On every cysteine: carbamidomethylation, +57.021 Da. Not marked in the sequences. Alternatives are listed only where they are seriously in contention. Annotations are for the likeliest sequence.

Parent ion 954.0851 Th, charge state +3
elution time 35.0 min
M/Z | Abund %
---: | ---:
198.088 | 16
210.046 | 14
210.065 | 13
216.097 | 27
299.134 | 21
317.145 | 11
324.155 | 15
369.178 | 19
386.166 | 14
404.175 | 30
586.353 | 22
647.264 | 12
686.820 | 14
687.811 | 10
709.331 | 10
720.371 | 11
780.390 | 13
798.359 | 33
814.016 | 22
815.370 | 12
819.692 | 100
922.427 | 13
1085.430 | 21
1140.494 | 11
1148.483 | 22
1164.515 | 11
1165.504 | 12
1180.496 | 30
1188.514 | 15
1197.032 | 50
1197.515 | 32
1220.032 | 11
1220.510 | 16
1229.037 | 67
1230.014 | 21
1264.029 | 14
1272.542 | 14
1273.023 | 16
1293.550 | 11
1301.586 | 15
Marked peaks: y6 (720.371), y8 +SD (922.427), y10 +NQ (1164.515), y11 +H (1301.586), y12^2 +A (686.820), y21^2 (1180.496), y22^2 +P (1229.037), y23^2 +S (1272.542), b3 +TSQ (317.145), b4 +S (404.175), y22-CH4SO^2 (1197.032), y22-H2O^2 (1220.032), y22-NH3^2 (1220.510), y23-NH3^2 (1264.029), b3-H2O (299.134), b4-H2O (386.166), int(PPE) (324.155)
Likeliest peptide: TSQSPPESNQETSDAHNQSDAM(ox)NQLK [0.90]
PTMs: oxidation on M22 | Elemental formula: C112H178N36O50S | Error: +4.2 ppm | Intensity explained: 42% | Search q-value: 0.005 | From protein: Translational repressor ifet-1 (ifet-1, Q20898) | Order not fixed by the main ion series: T1-Q3, P6-D14, N17-Q18, S19-D20, A21-K26

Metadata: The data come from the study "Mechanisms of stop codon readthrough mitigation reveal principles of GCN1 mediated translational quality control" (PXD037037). The study covers Caenorhabditis elegans and Homo sapiens. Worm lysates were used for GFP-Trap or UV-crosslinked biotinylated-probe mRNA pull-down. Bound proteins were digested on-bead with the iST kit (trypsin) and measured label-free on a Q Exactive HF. The proteins were cleaved with trypsin. MS2 spectra: HCD, acquired on Q Exactive HF.